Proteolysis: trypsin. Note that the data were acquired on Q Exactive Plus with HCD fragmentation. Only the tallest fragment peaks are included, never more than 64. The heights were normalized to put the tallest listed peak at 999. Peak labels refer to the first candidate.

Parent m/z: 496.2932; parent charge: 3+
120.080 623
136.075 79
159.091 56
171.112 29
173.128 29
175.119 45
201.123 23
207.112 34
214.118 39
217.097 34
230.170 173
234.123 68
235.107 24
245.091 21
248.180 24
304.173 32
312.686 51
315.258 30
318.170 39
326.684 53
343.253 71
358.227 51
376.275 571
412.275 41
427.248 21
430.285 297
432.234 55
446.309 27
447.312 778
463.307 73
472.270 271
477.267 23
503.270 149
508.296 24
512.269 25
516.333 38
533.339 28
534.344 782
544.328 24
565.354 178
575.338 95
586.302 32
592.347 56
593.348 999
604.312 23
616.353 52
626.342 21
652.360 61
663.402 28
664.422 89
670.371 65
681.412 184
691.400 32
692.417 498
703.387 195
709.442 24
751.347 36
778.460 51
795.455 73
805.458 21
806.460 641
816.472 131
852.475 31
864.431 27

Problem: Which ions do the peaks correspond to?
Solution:
mz,ion
376.275,y1+
447.312,y2+
534.344,y3+
681.412,y4+
795.455,y5+
343.253,b1+
430.285,b2+
593.348,b3+
692.417,b4+
806.460,b5+
516.333,y3-H2O+
663.402,y4-H2O+
412.275,b2-H2O+
575.338,b3-H2O+
315.258,a1+
565.354,a3+
664.422,a4+
778.460,a5+
207.112,int. FS-CO
214.118,int. VN
217.097,int. FS-H2O
235.107,int. FS
120.080,F immonium
136.075,Y immonium
230.170,tag ion

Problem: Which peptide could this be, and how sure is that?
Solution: (tmt)-LSYVNFSAK(tmt) - 99%
Likely interfering peptide: (tmt)-QNPTLSLAWAR [z=3] - y1+ 175.119, y3+ 432.234, b2+ 472.270, y4+ 503.270, y5+ 616.353, b4+ 670.371, y6+ 703.387, y7+ 816.472